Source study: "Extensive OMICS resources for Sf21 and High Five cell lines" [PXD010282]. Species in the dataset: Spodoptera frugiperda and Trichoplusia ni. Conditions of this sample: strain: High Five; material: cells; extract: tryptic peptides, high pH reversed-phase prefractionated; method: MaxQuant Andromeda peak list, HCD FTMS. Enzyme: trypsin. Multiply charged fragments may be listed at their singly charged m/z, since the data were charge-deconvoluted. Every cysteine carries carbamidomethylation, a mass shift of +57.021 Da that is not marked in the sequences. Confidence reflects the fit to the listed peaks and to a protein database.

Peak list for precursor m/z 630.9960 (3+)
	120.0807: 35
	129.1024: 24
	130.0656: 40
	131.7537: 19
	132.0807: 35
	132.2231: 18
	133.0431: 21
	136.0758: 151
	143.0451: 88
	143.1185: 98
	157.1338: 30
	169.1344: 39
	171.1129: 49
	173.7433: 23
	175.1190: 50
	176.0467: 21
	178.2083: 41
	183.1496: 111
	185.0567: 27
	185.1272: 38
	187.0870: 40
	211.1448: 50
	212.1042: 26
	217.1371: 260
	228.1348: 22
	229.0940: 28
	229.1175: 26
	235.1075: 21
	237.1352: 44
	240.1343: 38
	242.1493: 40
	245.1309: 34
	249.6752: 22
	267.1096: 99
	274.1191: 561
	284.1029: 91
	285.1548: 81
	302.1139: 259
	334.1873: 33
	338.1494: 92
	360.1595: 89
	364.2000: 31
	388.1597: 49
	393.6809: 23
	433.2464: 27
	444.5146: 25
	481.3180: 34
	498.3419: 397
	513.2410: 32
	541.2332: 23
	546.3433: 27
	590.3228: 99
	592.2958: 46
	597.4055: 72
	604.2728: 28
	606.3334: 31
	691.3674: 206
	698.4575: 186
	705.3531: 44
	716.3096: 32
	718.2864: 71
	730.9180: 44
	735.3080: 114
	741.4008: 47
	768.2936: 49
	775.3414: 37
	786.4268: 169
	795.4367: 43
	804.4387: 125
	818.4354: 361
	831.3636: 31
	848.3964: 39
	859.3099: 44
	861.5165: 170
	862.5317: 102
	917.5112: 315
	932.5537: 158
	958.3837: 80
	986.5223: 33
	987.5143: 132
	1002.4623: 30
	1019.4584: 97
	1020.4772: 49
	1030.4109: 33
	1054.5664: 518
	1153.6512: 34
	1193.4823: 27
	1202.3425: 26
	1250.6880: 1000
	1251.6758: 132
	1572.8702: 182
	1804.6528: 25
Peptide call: DWEPIPVHVLDTNSLR
Confidence: 0.99
Share of listed intensity explained: 44%
Cleavages seen: 9 of 15
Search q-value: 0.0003
Observed mass: 1889.966 Da
Residues whose order the peaks leave open: D1-W2, P4-I5, P6-V7, T12-L15
Matched peaks: {"y1": 175.12, "internal-PI-CO": 183.15, "internal-PI": 211.14, "internal-LD": 229.12, "internal-VH": 237.14, "a2": 274.12, "b2-H2O": 284.10, "b2": 302.11, "internal-PVH": 334.19, "internal-PVHVL": 546.34, "y5": 590.32, "y6": 705.35, "y13++": 730.92, "y14-H2O++": 786.43, "y14++": 795.44, "y7": 818.44, "y8": 917.51, "y9": 1054.57, "y11": 1250.69}